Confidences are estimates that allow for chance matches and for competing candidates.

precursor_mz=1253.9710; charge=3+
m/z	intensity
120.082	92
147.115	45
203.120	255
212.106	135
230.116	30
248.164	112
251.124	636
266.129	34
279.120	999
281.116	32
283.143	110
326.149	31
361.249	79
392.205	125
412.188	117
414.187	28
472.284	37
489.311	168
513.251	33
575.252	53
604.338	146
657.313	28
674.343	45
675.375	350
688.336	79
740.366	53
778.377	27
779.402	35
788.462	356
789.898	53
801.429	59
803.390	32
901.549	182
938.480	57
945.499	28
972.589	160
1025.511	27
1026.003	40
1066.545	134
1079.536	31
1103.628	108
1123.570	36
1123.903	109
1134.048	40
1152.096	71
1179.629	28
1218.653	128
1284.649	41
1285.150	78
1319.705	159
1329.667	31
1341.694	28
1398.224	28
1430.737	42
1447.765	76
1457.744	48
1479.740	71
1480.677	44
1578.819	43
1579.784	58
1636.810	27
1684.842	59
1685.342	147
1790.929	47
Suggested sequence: FMLPNAEYLIHQPMGGAVGGTQQTDMAIIADQLTK
Reliability: near certain, 99%
Runners-up: none
Modified residues: none
Monoisotopic mass: 3758.8470 Da
Intensity explained: 81%
Bonds covered: 22 of 34
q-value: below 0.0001
Stretches of unproven order: F1-M2, P4-A6, Y8-L9, H11-Q12, P13-A17, G19-Q22
Fragment matches: 147.115 [y1] | 248.164 [y2] | 361.249 [y3] | 489.311 [y4] | 604.338 [y5] | 675.375 [y6] | 788.462 [y7] | 901.549 [y8] | 972.589 [y9] | 1103.628 [y10] | 1218.653 [y11] | 1319.705 [y12] | 1447.765 [y13] | 1790.929 [y17] | 945.499 [y18^2+] | 1152.096 [y23^2+] | 1284.649 [y25^2+] | 1684.842 [y32^2+] | 1123.570 [y32^3+] | 279.120 [b2] | 392.205 [b3] | 674.343 [b6] | 803.390 [b7] | 1079.536 [b9] | 1457.744 [b12] | 472.284 [y4-NH3] | 1430.737 [y13-NH3] | 657.313 [b6-NH3] | 251.124 [a2] | 212.106 [int(PN)] | 230.116 [int(TQ)] | 266.129 [int(HQ)] | 283.143 [int(PNA)] | 412.188 [int(PNAE)] | 414.187 [int(QPMG)] | 575.252 [int(PNAEY)] | 688.336 [int(PNAEYL)] | 120.082 [immonium F] | 1123.903 [y32^3+ isotope] | 1285.150 [y25^2+ isotope] | 1685.342 [y32^2+ isotope]

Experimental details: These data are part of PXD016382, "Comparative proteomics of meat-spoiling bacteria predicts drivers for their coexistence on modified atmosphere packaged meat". enzyme=trypsin. Peptides were fragmented with HCD and the spectra were recorded on Q Exactive HF-X.